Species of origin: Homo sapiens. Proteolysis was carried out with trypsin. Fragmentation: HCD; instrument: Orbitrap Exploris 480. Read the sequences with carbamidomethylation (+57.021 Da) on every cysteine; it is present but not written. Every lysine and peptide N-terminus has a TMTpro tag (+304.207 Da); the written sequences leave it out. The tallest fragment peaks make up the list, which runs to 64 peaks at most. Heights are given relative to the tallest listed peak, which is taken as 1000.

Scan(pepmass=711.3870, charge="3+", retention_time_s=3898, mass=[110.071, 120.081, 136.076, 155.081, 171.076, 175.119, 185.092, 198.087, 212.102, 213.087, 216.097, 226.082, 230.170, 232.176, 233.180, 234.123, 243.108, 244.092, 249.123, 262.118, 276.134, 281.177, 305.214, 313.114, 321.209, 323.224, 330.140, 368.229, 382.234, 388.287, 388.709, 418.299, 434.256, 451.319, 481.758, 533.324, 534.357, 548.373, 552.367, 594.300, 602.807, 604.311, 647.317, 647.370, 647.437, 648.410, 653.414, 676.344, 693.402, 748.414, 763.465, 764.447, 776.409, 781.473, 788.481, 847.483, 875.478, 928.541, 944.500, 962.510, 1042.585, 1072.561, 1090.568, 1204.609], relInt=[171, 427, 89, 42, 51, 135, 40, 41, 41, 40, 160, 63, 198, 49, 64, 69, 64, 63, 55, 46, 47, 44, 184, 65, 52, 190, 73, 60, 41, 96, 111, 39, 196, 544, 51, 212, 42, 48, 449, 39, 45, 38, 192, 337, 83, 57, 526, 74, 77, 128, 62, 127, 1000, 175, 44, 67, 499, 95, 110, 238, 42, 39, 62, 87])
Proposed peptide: EVNEVSQNFQTTK
Est. probability: 99%
Modifications: only the fixed ones
Chemical formula: C80[13C]14H152N20[15N]4O31
Monoisotopic mass: 2131.1406 Da
Error: -0.7 ppm
Matched intensity: 73%
Bond coverage: 12 of 12
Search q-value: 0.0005
Protein's organism: Homo sapiens
Neutral mass: 2131.139 Da
Order taken from the database: none
What each peak is:
- y1, 451.319
- y2, 552.367
- y3, 653.414
- y4, 781.473
- y5, 928.541
- y6, 1042.585
- b1, 434.256
- b2, 533.324
- b3, 647.370
- b4, 776.409
- b5, 875.478
- b6, 962.510
- b7, 1090.568
- b8, 1204.609
- y2-H2O, 534.357
- y4-H2O, 763.465
- y4-NH3, 764.447
- y4-H2O 2+, 382.234
- b6-H2O, 944.500
- b7-H2O, 1072.561
- a4, 748.414
- a5, 847.483
- internal SQ-H2O, 198.087
- internal SQ, 216.097
- internal NE-H2O, 226.082
- internal NF-CO, 234.123
- internal QN, 243.108
- internal NE, 244.092
- internal NF, 262.118
- internal FQ, 276.134
- internal SQN, 330.140
- F immonium, 120.081
- cleaved tag, 305.214